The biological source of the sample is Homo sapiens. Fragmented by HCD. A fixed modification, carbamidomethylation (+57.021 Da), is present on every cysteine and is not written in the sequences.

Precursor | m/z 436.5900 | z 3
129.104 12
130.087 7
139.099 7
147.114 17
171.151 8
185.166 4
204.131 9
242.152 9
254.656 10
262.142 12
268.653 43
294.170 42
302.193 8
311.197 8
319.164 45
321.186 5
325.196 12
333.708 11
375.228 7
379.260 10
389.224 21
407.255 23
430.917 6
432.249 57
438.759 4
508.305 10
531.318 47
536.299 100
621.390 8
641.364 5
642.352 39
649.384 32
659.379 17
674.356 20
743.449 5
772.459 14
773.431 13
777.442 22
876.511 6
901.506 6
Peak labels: 147.11 is y1 +K | 262.14 is y2 +D | 319.16 is y3 +G | 432.25 is y4 +L | 531.32 is y5 +V | 659.38 is y6 +Q | 772.46 is y7 +I | 901.51 is y8 +E | 294.17 is b2 +RH | 407.26 is b3 +I | 204.13 is b3++ | 536.30 is b4 +E | 268.65 is b4++ | 649.38 is b5 +I | 325.20 is b5++ | 777.44 is b6 +Q | 389.22 is b6++ | 876.51 is b7 +V | 438.76 is b7++ | 129.10 is y1-H2O | 130.09 is y1-NH3 | 641.36 is y6-H2O | 642.35 is y6-NH3 | 321.19 is y6-H2O++ | 379.26 is a3 | 508.31 is a4 | 621.39 is a5 | 430.92 is prec-NH3+++ | 242.15 is int(IQ)
Candidates:
1) RHIEIQVLGDK (prob. 99%)
Theoretical neutral mass: 1306.7357 Da
Matched intensity: 86%
Protein's organism: Homo sapiens
Order not fixed by the main ion series: R1-H2